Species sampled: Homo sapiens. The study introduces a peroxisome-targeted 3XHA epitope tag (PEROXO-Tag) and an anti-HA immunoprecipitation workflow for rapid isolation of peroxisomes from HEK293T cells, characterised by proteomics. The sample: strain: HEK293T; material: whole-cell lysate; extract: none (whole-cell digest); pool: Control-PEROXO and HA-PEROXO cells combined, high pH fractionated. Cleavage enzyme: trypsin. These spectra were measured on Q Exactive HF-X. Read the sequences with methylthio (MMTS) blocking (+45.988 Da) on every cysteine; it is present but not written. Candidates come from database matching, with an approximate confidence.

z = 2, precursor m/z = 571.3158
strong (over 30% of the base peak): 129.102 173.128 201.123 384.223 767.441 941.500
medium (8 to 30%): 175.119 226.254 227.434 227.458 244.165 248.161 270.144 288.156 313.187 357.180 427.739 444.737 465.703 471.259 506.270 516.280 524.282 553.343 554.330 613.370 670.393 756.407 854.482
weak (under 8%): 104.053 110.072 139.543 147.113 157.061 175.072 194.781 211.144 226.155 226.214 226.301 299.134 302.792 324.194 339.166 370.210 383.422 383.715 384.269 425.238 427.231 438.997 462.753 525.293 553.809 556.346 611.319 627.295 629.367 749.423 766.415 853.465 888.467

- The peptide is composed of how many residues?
  Residue count: 12.

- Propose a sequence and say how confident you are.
  SLSSPGGPSKPK
ID confidence: 0.99

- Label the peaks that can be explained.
  147.113 = y1, 244.165 = y2, 556.346 = y5, 613.370 = y6, 670.393 = y7, 767.441 = y8, 384.223 = y8++, 854.482 = y9, 427.739 = y9++, 941.500 = y10, 471.259 = y10++, 201.123 = b2, 288.156 = b3, 129.102 = y1-H2O, 226.155 = y2-H2O, 749.423 = y8-H2O, 270.144 = b3-H2O, 357.180 = b4-H2O, 173.128 = a2, 157.061 = int. SS-H2O, 175.072 = int. SS, 299.134 = int. SPGG, 313.187 = int. PSK, 370.210 = int. GPSK, 524.282 = int. PGGPSK

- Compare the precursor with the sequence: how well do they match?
  The deviation from the calculated m/z of 571.3142 is +2.8 ppm.